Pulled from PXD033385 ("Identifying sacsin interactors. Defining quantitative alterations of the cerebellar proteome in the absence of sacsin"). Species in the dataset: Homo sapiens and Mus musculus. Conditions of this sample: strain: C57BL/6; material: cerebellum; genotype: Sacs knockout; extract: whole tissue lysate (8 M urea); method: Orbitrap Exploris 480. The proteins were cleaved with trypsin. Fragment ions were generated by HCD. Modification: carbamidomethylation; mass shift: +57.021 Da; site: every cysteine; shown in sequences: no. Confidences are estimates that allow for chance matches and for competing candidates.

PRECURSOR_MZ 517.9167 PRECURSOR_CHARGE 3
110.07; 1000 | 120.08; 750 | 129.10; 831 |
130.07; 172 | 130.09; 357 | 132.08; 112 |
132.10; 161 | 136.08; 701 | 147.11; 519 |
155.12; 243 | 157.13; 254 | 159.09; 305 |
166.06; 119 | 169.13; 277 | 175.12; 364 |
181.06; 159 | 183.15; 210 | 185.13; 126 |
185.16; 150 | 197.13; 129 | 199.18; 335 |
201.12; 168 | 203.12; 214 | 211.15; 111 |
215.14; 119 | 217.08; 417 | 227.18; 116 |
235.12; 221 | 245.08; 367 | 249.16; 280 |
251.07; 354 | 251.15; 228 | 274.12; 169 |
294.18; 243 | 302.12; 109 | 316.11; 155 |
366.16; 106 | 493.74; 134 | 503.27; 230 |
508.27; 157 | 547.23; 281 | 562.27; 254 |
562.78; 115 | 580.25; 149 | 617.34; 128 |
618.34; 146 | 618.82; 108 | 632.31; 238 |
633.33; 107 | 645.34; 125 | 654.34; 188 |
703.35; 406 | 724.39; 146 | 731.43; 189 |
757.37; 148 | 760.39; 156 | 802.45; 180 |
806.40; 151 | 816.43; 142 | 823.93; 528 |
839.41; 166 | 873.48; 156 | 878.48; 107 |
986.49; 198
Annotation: {"Imm-H": 110.07, "y1-H2O": 129.10, "Imm-F": 120.08, "y1": 147.11, "a2": 217.08, "b2": 245.08, "y1-NH3": 130.09, "y9 2+": 562.27, "y2": 294.18, "y8": 986.49, "y11 2+": 654.34, "y7": 839.41, "y4": 508.27, "b3": 316.11, "b10 2+": 580.25, "y8 2+": 493.74, "y3 2+": 197.13, "y5": 645.34}
Top candidate: DEALHFGHHDVFK [99%]
PTMs: none
Molecular formula: C71H98N20O20
Theoretical neutral mass: 1550.7266 Da
Precursor mass error: +1.1 ppm
Bond coverage: 10 of 12
Measured neutral mass: 1550.728 Da
Specificity: one end was not made by the enzyme